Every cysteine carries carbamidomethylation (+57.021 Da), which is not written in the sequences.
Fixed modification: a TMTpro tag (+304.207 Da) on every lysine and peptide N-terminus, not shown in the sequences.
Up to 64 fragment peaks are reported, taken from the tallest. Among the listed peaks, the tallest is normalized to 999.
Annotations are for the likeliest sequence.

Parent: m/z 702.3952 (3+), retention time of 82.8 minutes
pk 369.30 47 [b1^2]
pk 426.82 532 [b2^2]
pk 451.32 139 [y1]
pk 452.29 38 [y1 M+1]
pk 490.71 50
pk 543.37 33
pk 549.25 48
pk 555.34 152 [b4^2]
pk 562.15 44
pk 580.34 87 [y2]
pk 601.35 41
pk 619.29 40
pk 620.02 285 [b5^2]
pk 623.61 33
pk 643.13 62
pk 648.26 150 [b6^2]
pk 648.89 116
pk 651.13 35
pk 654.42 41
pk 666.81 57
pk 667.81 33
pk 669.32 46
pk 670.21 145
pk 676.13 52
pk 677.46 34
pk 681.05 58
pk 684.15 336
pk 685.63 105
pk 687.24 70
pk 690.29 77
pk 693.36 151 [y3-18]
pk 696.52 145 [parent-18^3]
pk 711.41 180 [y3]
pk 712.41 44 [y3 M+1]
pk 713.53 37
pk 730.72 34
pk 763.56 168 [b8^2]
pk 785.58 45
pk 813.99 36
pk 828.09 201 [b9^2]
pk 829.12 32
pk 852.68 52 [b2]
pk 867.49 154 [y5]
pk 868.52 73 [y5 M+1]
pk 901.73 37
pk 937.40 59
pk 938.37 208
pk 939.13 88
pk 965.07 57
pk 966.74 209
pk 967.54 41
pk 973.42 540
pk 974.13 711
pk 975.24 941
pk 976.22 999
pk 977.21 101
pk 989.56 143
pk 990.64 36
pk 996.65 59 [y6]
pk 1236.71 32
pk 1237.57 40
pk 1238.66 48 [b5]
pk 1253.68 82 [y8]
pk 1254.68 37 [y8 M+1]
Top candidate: KDQEEGVMEK
P(correct): 0.99
Mods: only the fixed ones
Chemical formula: C72[13C]21H156N16[15N]6O29S
Monoisotopic mass: 2104.1656 Da
Precursor mass error: -0.9 ppm
Intensity explained: 32%
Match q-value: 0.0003
Observed mass: 2104.164 Da

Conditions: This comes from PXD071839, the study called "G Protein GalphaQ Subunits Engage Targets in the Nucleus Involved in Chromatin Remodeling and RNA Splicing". Taxon: Homo sapiens. Recorded for this sample: strain: HEK293A; material: cells; extract: streptavidin pulldown of biotinylated proteins; multiplexed conditions: Galphaq(Q209L)-TurboID, Galphaq(wild type)-TurboID, TurboID-CaaX control. Peptides were produced with trypsin as the protease. Spectra from Orbitrap Fusion, fragmentation method CID. Fragment tolerance: 0.5 m/z.